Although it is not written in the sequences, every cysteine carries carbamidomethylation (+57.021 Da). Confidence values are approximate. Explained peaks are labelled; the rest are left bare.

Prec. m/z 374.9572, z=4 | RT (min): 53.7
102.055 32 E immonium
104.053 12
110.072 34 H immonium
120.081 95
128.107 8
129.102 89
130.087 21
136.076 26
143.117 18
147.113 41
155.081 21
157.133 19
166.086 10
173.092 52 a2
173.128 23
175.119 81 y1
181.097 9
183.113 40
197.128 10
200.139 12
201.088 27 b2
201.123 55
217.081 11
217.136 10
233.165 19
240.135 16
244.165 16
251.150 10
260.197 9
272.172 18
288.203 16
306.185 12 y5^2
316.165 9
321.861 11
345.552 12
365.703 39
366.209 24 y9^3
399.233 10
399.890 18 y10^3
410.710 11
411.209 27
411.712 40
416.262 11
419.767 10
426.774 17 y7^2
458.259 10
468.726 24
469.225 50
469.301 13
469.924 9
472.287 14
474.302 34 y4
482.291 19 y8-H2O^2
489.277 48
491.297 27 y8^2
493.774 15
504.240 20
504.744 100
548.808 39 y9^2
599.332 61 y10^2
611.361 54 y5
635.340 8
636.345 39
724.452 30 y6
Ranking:
1. AEVTDEKLHVTVR | confident
Calculated monoisotopic mass: 1495.7995 Da
Cleavages seen: 9 of 12
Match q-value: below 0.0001
Neutral mass: 1495.800 Da
Order not shown by the fragments: A1-E2, V10-V12

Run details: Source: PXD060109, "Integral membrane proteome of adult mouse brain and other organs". Biological source: Mus musculus. Conditions of this sample: genotype: wild type; material: lung; extract: integral membrane fraction (carbonate-extracted); time: adult. Protease: trypsin.